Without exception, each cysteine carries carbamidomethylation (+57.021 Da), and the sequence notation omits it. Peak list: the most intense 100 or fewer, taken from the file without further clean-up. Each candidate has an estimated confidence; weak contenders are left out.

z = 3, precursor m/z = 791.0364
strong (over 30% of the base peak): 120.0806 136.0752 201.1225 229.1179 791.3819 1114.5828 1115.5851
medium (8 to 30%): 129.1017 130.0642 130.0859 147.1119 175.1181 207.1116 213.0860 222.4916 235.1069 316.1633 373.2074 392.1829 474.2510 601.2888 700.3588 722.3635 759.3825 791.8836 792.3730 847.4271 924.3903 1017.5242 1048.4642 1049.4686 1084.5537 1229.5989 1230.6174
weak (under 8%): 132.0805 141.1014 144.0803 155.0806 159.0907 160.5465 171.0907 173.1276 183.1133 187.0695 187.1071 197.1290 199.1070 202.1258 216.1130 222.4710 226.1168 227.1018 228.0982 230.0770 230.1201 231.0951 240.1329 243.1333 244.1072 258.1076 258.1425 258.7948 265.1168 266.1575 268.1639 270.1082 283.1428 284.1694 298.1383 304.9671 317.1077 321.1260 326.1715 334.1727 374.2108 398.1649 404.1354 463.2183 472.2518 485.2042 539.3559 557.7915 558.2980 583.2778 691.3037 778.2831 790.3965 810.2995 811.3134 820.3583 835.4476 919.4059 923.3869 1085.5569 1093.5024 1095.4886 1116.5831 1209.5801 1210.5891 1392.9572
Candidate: VEYAYSDNSLDPGLFVESTHK
Reliability: high, 99%
Modified residues: none
Calculated mass: 2370.1016 Da
Mass error: -6.0 ppm
Matched intensity: 55%
Bond coverage: 12 of 20
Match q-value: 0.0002
Source protein: Max-like protein X (Mlx, O08609)
Taxon: Mus musculus
Observed mass: 2370.087 Da
Annotation: 147.11: y1 | 284.17: y2 | 472.25: y4 | 601.29: y5 | 700.36: y6 | 847.43: y7 | 1017.52: y9 | 1114.58: y10 | 557.79: y10++ | 1229.60: y11 | 229.12: b2 | 392.18: b3 | 463.22: b4 | 129.10: y1-H2O | 130.09: y1-NH3 | 266.16: y2-H2O | 583.28: y5-H2O | 924.39: b8-H2O | 201.12: a2 | 155.08: internal PG | 207.11: internal YA-CO | 213.09: internal DP | 230.08: internal DN | 235.11: internal YA | 268.16: internal PGL | 270.11: internal DPG | 317.11: internal SDN | 326.17: internal LDP | 120.08: imm. F | 136.08: imm. Y | 202.13: a2 iso1 | 230.12: b2 iso1 | 558.30: y10++ iso1 | 1115.59: y10 iso1 | 1116.58: y10 iso2

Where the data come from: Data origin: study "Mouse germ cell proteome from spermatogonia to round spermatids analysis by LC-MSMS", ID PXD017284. Biological source: Mus musculus. Enzyme used for proteolysis: trypsin. The spectra come from Q Exactive HF, and fragmentation was by HCD.